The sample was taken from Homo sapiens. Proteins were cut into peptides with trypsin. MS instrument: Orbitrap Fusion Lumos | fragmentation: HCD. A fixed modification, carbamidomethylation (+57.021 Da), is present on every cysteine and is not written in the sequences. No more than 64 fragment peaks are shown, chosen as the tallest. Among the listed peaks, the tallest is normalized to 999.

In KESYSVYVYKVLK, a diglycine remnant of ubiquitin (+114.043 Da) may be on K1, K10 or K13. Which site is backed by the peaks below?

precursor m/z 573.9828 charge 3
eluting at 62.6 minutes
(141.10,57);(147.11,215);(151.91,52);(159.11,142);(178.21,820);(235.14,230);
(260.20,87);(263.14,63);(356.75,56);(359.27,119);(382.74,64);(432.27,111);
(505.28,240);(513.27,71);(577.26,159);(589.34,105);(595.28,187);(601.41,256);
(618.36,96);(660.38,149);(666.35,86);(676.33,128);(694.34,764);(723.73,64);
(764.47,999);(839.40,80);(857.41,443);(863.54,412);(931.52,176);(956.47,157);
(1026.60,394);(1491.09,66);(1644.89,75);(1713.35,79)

There is a fit between y_1 at 147.11, y_2 at 260.20 and y_3 at 359.27 and K10, and none between y_1 at 147.11, y_2 at 260.20 and y_3 at 359.27 and K13. The signal assigned to b_6 at 694.34, y_5 at 764.47 and b_7 at 857.41 is compatible with K10 and not with K1. The site is K10: KESYSVYVYK(gg)VLK.

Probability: 0.99
Fragment ions: 147.11 [y_1]; 260.20 [y_2]; 359.27 [y_3]; 601.41 [y_4]; 764.47 [y_5]; 382.74 [y_5++]; 863.54 [y_6]; 432.27 [y_6++]; 1026.60 [y_7]; 595.28 [b_5]; 694.34 [b_6]; 857.41 [b_7]; 956.47 [b_8]; 577.26 [b_5-H2O]; 676.33 [b_6-H2O]; 839.40 [b_7-H2O]; 666.35 [a_6]; 235.14 [int VY-CO]; 263.14 [int VY]; 505.28 [int VYK(gg)]; 618.36 [int YK(gg)VL]